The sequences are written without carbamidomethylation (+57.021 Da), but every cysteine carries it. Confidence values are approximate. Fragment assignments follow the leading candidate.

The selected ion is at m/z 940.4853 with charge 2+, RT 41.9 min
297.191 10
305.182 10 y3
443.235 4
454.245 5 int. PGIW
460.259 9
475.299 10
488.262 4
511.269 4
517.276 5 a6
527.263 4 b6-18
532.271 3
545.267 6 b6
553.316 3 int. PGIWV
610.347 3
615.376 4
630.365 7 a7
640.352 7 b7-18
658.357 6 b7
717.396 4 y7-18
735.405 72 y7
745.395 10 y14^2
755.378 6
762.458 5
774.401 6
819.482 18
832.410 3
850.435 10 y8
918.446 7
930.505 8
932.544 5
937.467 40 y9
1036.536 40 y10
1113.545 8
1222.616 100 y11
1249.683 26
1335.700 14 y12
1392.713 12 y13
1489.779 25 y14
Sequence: GLYGPGIWVSDPYGLTGK
Reliability: high
PTMs: none | Chemical formula: C89H130N20O25 | Theoretical neutral mass: 1878.9516 Da | Explained intensity: 73% | Bond coverage: 9 of 17 | Protein match: Photosystem II CP47 reaction center protein (psbB, P56777) | Protein positions: 160-177 | Taxon: Arabidopsis thaliana | Cleavage: one end was not made by the enzyme | Order not shown by the fragments: G1-G4, P12-L15, T16-K18

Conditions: This sample is of Arabidopsis thaliana origin. Sample details: strain: Col-0; time: 2.5 weeks growth; medium: soil, 16 hour photoperiod. The sample was digested using trypsin. Acquired on Q Exactive.